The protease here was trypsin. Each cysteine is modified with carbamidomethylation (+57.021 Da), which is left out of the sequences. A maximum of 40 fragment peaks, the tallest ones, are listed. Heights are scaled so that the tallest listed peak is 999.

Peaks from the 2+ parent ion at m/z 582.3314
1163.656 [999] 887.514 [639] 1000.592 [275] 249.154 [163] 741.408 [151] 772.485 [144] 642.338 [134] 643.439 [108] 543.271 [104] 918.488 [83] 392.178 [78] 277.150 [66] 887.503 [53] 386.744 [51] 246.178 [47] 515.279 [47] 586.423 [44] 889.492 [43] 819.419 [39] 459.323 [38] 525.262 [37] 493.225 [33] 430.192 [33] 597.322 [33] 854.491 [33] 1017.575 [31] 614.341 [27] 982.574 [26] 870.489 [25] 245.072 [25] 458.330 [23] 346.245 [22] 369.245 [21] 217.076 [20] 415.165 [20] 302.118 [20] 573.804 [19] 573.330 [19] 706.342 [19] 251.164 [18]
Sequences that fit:
1) YIDEGKLVVK	99%
Precursor mass error: -9.9 ppm
Explained intensity: 76%
Backbone bonds with an ion: 8 of 9
Measured neutral mass: 1162.648 Da
Ions assigned: y2 +VK = 246.178, y4 +LV = 458.330, y5 +K = 586.423, y6 +G = 643.439, y7 +E = 772.485, y7(2+) = 386.744, y8 +D = 887.514, y9 +I = 1000.592, b2 +YI = 277.150, b3 +D = 392.178, b6 +EGK = 706.342, b7 +L = 819.419, b8 +V = 918.488, y8-17 = 870.489, y9-18 = 982.574, a2 = 249.154, prec-18(2+) = 573.330, prec = 1163.656, int. DEGK = 430.192